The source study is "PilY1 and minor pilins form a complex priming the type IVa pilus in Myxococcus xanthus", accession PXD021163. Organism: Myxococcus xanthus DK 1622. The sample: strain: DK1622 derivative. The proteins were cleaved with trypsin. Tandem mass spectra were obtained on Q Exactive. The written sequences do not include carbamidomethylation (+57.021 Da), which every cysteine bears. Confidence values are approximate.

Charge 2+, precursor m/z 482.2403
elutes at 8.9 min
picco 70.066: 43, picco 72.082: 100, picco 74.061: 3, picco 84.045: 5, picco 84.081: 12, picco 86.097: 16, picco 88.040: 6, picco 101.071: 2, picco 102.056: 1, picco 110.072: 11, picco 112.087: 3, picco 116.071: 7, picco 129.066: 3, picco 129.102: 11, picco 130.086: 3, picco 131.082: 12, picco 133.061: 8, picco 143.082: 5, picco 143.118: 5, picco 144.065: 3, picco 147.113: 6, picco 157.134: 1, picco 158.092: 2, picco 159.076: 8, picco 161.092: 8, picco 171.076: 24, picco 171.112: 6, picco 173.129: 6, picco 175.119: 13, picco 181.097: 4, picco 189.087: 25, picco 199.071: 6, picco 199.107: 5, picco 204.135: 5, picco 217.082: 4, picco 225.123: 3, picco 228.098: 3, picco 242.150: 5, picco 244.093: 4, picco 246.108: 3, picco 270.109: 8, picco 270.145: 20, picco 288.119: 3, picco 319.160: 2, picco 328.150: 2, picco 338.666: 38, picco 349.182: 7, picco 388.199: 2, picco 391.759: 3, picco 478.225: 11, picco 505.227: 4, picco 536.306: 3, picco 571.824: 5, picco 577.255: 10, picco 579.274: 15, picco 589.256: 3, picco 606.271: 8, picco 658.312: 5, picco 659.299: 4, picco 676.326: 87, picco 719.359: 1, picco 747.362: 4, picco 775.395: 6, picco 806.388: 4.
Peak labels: {"y1 +R": 175.119, "y3 +SS": 349.182, "y4 +E": 478.225, "y5 +T": 579.274, "y6 +P": 676.326, "y6++": 338.666, "y7 +V": 775.395, "y7++": 388.199, "b2 +ST": 189.087, "y1-NH3": 158.092, "y6-H2O": 658.312, "y6-NH3": 659.299, "b2-H2O": 171.076, "b3-H2O": 270.145, "a2": 161.092, "int PT-CO": 171.112, "int PT-H2O": 181.097, "int ES-H2O": 199.071, "int PT": 199.107, "int ES": 217.082, "int PTE": 328.150, "P immonium": 70.066, "V immonium": 72.082, "T immonium": 74.061, "E-H2O immonium": 84.045, "E immonium": 102.056, "R-NH3 immonium": 112.087}
Assignment: STVPTESSR
Match confidence: confident, 99%
Calculated monoisotopic mass: 962.4669 Da | Explained intensity: 69% | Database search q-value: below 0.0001 | From protein: Serine/threonine protein kinase (MXAN_7208, Q1CWA2) | Position in protein: 2-10 | Measured neutral mass: 962.466 Da | Residues the ladder does not order: S1-T2